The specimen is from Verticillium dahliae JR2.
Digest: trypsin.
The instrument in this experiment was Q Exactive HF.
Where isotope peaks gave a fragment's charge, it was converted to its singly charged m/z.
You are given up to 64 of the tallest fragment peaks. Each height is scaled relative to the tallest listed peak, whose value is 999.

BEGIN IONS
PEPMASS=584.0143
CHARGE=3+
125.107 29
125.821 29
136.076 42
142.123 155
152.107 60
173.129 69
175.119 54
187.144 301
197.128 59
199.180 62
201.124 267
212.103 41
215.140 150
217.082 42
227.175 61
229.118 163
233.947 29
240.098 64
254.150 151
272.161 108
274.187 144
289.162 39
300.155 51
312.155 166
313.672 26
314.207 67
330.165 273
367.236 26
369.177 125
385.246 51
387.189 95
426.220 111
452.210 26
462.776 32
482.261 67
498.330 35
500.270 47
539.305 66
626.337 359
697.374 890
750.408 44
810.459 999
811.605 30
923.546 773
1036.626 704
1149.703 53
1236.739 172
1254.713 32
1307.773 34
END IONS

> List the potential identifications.
LTDLASILLLASLHNR
Posterior probability: 99%

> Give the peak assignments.
810.46 -> y7 | 697.37 -> y6 | 923.55 -> y8 | 1036.63 -> y9 | 626.34 -> y5 | 187.14 -> a2 | 330.17 -> b3 | 201.12 -> internal SI | 1236.74 -> y11 | 312.16 -> b3-H2O | 229.12 -> internal DL | 254.15 -> internal LAS-H2O | 215.14 -> b2 | 426.22 -> y3 | 272.16 -> internal LAS | 387.19 -> internal DLAS | 173.13 -> internal SI-CO | 314.21 -> internal SIL | 539.31 -> y4 | 199.18 -> internal IL-CO | 227.18 -> internal IL | 197.13 -> b2-H2O | 175.12 -> y1 | 1149.70 -> y10 | 385.25 -> internal LASI | 300.16 -> internal DLA | 217.08 -> internal TD | 289.16 -> y2 | 1307.77 -> y12 | 313.67 -> y5^2

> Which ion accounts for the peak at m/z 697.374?
Ion y6 is the peak at m/z 697.374: the last 6 residues (ASLHNR), charge 1+.

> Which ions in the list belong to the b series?
b2 and b3.